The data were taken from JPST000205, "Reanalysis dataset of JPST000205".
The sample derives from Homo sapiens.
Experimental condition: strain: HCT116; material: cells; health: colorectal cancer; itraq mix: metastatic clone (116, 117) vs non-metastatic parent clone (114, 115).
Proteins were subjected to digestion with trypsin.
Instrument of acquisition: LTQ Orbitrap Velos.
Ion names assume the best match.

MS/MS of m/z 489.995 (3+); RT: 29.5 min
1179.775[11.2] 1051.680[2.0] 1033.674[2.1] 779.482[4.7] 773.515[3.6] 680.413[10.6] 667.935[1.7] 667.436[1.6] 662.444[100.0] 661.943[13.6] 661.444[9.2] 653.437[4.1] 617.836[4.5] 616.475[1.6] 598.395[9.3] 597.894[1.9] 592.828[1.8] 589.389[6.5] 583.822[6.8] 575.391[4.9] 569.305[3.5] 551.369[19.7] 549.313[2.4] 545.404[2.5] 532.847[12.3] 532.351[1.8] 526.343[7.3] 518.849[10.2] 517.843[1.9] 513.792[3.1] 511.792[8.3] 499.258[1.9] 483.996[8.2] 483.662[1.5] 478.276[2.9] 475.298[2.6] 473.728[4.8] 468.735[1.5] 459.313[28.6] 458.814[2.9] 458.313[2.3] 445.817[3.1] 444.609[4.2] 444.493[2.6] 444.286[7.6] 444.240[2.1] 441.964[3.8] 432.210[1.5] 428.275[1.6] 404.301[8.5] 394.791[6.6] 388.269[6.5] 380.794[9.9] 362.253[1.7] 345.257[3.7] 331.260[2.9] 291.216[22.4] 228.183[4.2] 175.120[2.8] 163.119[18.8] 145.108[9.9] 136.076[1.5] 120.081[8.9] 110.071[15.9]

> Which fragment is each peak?
mz,ion
291.216,y1
404.301,y2
551.369,y3
680.413,y4
779.482,y5
1051.680,y6
526.343,y6++
345.257,b2++
394.791,b3++
459.313,b4++
532.847,b5++
589.389,b6++
1033.674,y6-H2O
483.996,prec-H2O+++
120.081,imm. F
145.108,cleaved tag

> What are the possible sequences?
(itraq4)-K(itraq4)K(itraq4)VEFLK(itraq4) (high)

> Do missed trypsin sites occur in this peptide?
Yes, 2: after K1 and K2.

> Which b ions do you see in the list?
b2, b3, b4, b5 and b6.